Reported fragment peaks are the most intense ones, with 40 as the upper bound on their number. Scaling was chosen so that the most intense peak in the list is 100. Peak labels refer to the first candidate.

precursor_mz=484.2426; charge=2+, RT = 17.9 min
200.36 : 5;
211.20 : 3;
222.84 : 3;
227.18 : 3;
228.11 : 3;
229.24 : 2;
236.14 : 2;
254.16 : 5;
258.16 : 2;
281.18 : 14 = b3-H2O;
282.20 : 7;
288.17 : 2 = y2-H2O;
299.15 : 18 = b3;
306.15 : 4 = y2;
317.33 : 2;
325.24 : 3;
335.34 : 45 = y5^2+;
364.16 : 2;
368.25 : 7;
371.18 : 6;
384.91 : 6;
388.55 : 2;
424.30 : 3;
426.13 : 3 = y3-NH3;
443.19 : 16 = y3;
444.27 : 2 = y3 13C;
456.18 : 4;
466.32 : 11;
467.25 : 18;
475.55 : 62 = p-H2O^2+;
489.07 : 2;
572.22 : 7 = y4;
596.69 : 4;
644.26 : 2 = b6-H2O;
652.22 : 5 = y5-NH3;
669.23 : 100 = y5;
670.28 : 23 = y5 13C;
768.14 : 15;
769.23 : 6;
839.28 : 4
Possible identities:
- QAVPEHMR	confident
Modified residues: none
Calculated mass: 966.4705 Da
Protein match: N-acetylcysteine deacetylase (scmP, P54955)

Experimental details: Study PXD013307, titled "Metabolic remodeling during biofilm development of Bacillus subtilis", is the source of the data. Sample species: Bacillus subtilis subsp. subtilis NCIB 3610 = ATCC 6051 = DSM 10. The protease used was trypsin. Ion dissociation was performed by HCD. Fragment masses are of low resolution, good to about 0.5 m/z.